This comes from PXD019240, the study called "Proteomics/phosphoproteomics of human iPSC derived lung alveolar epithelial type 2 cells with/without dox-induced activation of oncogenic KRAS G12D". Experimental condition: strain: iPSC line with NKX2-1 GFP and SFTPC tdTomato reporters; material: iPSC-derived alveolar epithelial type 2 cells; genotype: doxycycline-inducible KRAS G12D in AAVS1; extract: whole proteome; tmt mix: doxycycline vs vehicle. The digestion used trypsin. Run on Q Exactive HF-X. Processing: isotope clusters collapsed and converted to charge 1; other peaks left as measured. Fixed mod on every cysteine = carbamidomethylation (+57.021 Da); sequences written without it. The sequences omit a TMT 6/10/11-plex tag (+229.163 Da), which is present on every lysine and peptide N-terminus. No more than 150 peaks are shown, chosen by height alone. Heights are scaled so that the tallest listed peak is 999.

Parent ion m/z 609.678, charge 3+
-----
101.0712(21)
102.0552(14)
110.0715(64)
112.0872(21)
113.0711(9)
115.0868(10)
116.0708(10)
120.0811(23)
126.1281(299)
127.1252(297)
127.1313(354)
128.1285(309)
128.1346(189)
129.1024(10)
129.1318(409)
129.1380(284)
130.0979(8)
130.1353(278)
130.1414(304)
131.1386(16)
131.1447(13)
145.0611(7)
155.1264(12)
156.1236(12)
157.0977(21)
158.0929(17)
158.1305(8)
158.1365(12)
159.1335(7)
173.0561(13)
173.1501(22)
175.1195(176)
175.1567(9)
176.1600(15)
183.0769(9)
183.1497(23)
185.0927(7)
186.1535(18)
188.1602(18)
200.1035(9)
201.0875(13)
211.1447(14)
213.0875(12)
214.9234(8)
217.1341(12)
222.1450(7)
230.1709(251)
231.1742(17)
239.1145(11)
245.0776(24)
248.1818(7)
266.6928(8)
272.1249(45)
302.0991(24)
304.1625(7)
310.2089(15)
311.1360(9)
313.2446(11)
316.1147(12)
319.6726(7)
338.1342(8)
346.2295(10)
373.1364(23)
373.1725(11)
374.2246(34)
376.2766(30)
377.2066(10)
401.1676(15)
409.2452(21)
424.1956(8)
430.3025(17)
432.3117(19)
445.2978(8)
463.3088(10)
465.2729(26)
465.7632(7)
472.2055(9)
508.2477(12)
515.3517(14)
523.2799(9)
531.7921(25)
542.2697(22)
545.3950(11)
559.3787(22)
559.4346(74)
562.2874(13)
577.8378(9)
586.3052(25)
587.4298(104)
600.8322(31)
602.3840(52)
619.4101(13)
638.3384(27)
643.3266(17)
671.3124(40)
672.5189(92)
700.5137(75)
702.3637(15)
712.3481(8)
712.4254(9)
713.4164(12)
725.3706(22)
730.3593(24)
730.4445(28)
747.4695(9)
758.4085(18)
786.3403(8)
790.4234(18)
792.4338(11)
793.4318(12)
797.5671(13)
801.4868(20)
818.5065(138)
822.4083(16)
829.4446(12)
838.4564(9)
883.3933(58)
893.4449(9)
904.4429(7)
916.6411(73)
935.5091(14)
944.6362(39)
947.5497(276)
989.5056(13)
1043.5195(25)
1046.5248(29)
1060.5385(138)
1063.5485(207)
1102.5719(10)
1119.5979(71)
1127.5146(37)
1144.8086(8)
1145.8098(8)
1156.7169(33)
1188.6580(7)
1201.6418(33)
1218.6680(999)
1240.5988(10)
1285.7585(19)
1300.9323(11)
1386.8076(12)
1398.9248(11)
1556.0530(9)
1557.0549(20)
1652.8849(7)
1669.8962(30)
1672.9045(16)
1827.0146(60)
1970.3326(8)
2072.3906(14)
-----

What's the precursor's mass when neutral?
It is 1826.012 Da, since (m/z − 1.00728) × 3 gives that value.

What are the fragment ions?
129.1318: reporter
127.1313: reporter
128.1285: reporter
130.1414: reporter
126.1281: reporter
127.1252: reporter
129.1380: reporter
130.1353: reporter
230.1709: cleaved tag
128.1346: reporter
175.1195: y1
587.4298: b1
672.5189: a2
700.5137: b2
559.4346: a1
916.6411: a4
110.0715: immonium H
1827.0146: prec
883.3933: y7
671.3124: y5
944.6362: b4
1127.5146: y9
1156.7169: b6
120.0811: immonium F
542.2697: y4
112.0872: immonium R-NH3
1285.7585: b7
231.1742: cleaved tag+i
158.0929: y1-NH3
131.1386: reporter
102.0552: immonium E
797.5671: b3
131.1447: reporter
1386.8076: b8
1240.5988: y10
424.1956: y3-NH3
786.3403: y6
304.1625: y2

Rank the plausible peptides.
{"KLPFPDETHER": "99%"}

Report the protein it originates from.
GPI-anchor transamidase component GPAA1 (GPAA1, O43292), residues 111 to 121.

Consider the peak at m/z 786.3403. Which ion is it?
You are looking at y6 at m/z 786.3403, which corresponds to the last 6 residues (DETHER), charge 1+.

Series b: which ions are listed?
b1, b2, b3, b4, b6, b7 and b8.